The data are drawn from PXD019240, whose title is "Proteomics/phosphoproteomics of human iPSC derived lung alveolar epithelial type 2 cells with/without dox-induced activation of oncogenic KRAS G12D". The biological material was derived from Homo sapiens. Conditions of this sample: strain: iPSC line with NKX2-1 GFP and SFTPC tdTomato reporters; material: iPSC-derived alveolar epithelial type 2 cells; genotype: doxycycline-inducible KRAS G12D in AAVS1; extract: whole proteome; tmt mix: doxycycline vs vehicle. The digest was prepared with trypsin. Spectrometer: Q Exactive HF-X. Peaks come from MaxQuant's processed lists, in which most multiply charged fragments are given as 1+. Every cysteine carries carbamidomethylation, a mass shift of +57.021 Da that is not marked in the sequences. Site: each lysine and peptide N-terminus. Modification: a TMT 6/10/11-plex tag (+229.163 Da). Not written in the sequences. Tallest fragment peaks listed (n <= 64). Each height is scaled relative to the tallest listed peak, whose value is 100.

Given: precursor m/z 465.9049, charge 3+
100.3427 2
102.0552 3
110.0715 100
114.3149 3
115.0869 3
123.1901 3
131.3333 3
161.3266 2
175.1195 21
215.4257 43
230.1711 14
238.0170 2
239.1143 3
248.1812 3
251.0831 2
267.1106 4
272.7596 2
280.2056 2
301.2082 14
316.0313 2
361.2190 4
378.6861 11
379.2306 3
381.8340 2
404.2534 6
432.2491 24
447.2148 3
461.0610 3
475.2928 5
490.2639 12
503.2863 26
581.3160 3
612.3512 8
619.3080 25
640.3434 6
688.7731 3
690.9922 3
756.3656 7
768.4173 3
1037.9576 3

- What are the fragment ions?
  y1 +R at 175.1195, y3 +SV at 361.2190, y4 +E at 490.2639, y5 +E at 619.3080, y6 +H at 756.3656, y6 2+ at 378.6861, y7 2+ +H at 447.2148, b1 +A at 301.2082, b2 +M at 432.2491, b3 +A at 503.2863, b4 +H at 640.3434, a2 at 404.2534, a3 at 475.2928, a4 at 612.3512, internal-HE-CO at 239.1143, internal-HE at 267.1106, imm. E at 102.0552, imm. H at 110.0715, whole tag at 230.1711

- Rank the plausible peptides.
  AMAHHEESVR (near certain)

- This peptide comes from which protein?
  Putative rhophilin-2-like protein RHPN2P1 (RHPN2P1, A8MT19), residues 331 to 340; number of other genes with the same peptide: 1.

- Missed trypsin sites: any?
  There are none.

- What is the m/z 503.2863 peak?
  m/z: 503.2863 | Ion: b3 | Description: the first 3 residues (AMA), charge 1+